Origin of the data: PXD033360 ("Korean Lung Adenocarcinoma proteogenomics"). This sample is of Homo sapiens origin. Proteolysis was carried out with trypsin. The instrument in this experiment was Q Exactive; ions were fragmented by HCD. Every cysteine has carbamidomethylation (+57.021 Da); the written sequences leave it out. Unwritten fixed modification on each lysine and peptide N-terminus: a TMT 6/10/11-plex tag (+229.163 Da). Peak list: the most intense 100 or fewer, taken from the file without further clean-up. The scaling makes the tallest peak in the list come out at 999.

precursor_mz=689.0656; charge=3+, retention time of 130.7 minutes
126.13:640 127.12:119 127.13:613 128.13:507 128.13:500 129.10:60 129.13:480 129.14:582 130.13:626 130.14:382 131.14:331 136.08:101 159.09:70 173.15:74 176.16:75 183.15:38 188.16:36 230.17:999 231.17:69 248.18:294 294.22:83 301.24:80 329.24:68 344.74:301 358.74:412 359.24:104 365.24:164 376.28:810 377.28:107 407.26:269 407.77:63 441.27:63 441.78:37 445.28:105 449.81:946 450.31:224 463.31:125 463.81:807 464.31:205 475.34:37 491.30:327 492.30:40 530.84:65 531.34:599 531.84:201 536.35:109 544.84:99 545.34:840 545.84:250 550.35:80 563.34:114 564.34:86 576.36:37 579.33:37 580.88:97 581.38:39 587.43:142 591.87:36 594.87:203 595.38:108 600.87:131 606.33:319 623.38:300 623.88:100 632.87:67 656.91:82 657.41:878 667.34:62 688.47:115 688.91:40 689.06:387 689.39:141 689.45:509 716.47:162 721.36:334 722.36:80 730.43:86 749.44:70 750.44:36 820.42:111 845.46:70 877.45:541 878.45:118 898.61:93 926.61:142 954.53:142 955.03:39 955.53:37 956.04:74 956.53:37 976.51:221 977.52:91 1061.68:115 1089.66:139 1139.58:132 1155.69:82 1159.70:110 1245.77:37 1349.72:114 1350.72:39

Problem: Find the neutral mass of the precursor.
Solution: (m/z − 1.00728) × 3 = 2064.175 Da.

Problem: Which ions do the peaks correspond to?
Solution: tag reporter at 126.13; tag reporter at 127.12; tag reporter at 127.13; tag reporter at 128.13; tag reporter at 128.13; tag reporter at 129.13; tag reporter at 129.14; tag reporter at 130.13; tag reporter at 130.14; tag reporter at 131.14; imm(Y) at 136.08; cleaved tag at 230.17; cleaved tag 13C at 231.17; b1++ at 294.22; b2++ at 358.74; b2++ 13C at 359.24; y1+ at 376.28; y1+ 13C at 377.28; b3++ at 407.26; b3++ 13C at 407.77; b4++ at 463.81; b4++ 13C at 464.31; y2+ at 491.30; y2+ 13C at 492.30; b5++ at 545.34; b5++ 13C at 545.84; b1+ at 587.43; b6++ at 594.87; b6++ 13C at 595.38; y3+ at 606.33; b7++ at 623.38; b7++ 13C at 623.88; precursor+++ at 689.06; precursor+++ 13C at 689.39; b2+ at 716.47; y4+ at 721.36; y4+ 13C at 722.36; b9++ at 730.43; y5+ at 820.42; b11++ at 845.46; y6+ at 877.45; y6+ 13C at 878.45; a4+ at 898.61; b4+ at 926.61; y7+ at 976.51; y7+ 13C at 977.52; a5+ at 1061.68; b5+ at 1089.66; y8+ at 1139.58; b7+ at 1245.77; y10+ at 1349.72; y10+ 13C at 1350.72

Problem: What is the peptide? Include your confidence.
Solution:
* KEPLYVGVDDDK, very high, 99%

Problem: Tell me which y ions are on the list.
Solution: y1, y2, y3, y4, y5, y6, y7, y8 and y10.

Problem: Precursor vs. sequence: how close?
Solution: The deviation from the calculated m/z of 689.0643 is +1.8 ppm.

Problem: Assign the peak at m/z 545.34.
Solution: m/z 545.34 = b5++; the first 5 residues (KEPLY), charge 2+.